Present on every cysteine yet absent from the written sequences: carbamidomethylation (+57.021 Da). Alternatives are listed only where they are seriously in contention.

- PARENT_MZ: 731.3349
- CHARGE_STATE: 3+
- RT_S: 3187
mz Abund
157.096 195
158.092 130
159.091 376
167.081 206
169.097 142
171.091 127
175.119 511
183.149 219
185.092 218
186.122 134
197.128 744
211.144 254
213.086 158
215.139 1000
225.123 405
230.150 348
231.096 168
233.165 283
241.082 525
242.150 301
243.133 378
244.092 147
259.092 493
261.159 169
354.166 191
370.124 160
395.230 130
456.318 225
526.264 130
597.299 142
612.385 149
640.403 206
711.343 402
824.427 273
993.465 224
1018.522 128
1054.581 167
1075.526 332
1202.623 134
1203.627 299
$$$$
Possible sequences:
1) ELEEEIENMGGHLNAYTSR, probability 0.90
Chemical formula: C91H142N26O35S
Calculated mass: 2190.9852 Da
Measured neutral mass: 2190.983 Da
Residues the ladder does not order: E1-L2, E3-M9, G10-H12, Y16-S18
Ion assignments: 158.092 is y1-NH3, 175.119 is y1, 215.139 is a2, 225.123 is b2-H2O, 243.133 is b2, 354.166 is b3-H2O, 526.264 is y4, 597.299 is y5, 711.343 is y6, 824.427 is y7, 1075.526 is y10

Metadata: Enzymatic digestion was performed using trypsin. These are HCD spectra.